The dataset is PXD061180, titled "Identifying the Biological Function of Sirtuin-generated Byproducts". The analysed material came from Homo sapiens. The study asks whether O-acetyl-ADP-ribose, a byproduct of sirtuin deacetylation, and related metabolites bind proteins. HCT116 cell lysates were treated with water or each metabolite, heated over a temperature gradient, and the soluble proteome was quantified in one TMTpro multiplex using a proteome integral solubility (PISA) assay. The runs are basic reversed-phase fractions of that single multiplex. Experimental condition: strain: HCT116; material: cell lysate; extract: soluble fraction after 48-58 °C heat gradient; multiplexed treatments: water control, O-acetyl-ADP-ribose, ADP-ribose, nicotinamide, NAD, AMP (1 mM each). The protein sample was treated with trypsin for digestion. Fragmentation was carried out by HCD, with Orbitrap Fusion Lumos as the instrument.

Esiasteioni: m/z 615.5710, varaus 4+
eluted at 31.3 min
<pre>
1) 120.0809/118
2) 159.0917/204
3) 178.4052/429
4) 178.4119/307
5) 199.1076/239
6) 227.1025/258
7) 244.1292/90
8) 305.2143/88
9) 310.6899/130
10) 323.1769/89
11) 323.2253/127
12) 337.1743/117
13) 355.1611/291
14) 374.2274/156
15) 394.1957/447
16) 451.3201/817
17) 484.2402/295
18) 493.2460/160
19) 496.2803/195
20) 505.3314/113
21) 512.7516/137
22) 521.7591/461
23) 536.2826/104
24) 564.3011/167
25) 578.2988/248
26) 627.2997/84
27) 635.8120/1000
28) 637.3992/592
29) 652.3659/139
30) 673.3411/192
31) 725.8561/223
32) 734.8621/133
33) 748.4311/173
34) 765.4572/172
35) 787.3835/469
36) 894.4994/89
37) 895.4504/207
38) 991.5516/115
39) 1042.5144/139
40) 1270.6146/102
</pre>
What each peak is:
- y1, 451.3201
- y2, 637.3992
- y3, 765.4572
- y4, 894.4994
- y5, 991.5516
- y5++, 496.2803
- b2, 536.2826
- b3, 673.3411
- b3++, 337.1743
- b4, 787.3835
- b4++, 394.1957
- b6++, 493.2460
- b7, 1042.5144
- b7++, 521.7591
- b8++, 578.2988
- b9, 1270.6146
- b9++, 635.8120
- b11++, 734.8621
- y2-NH3++, 310.6899
- y3-NH3, 748.4311
- b6-H2O++, 484.2402
- b7-H2O++, 512.7516
- b9-NH3++, 627.2997
- b11-H2O++, 725.8561
- internal PT, 199.1076
- internal PE, 227.1025
- internal PEQ, 355.1611
- immonium W, 159.0917
- whole tag, 305.2143
First choice: [+304.2071]-C[+57.0215]AHNPTGIDPTPEQWK[+304.2071] (prob. 99%)
Mods: a TMTpro tag on the N-terminus, carbamidomethylation on C1 and a TMTpro tag on K16
Chemical formula: C96[13C]14H169N25[15N]4O32S
Theoretical neutral mass: 2458.2560 Da
Precursor error: -0.5 ppm